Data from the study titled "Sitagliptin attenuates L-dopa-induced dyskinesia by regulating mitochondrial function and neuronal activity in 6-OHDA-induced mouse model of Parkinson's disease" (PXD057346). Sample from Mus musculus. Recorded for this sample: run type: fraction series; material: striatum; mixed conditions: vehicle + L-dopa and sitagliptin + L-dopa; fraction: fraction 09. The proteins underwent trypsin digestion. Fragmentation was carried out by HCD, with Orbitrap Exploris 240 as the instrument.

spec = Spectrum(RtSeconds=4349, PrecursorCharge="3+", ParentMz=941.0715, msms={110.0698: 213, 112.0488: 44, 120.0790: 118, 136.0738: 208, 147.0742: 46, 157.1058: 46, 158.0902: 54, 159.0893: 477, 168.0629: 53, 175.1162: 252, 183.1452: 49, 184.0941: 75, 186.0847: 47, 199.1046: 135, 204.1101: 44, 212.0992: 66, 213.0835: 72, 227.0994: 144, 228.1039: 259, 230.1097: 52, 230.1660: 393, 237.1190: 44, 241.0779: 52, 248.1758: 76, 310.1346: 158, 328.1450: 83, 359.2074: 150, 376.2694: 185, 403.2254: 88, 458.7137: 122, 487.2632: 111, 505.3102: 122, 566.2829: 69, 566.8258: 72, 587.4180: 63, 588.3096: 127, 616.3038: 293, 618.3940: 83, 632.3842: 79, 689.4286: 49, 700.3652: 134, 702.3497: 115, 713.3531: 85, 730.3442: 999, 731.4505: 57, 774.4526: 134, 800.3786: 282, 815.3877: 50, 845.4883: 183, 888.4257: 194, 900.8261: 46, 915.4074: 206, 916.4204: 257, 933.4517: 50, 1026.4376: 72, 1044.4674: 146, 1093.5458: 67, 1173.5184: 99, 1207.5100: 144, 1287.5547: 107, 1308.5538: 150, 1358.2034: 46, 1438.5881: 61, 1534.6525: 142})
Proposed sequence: (+229.16)-EAGENWQENPETYEDSFYK(+100.02)R, 0.90
Share of listed intensity explained: 69%
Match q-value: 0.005
From protein: Voltage-dependent calcium channel subunit alpha-2/delta-1 (Cacna2d1, O08532)
Location: 747-766
Taxon: Mus musculus
Measured neutral mass: 2820.193 Da
Explained peaks:
immonium F	120.0790
immonium Y	136.0738
y1-H2O	157.1058
y1-NH3	158.0902
immonium W	159.0893
y1	175.1162
int(PE-CO)	199.1046
int(NP)	212.0992
int(PE)	227.0994
intact tag	230.1660
int(PET-H2O)	310.1346
int(PET)	328.1450
b1	359.2074
y2	403.2254
b3	487.2632
y3	566.2829
a4	588.3096
b4	616.3038
a5	702.3497
y4	713.3531
b5	730.3442
y5	800.3786
a6	888.4257
y6	915.4074
b6	916.4204
y7-H2O	1026.4376
b7	1044.4674
b8	1173.5184
y8	1207.5100
b9	1287.5547
y9	1308.5538
y11	1534.6525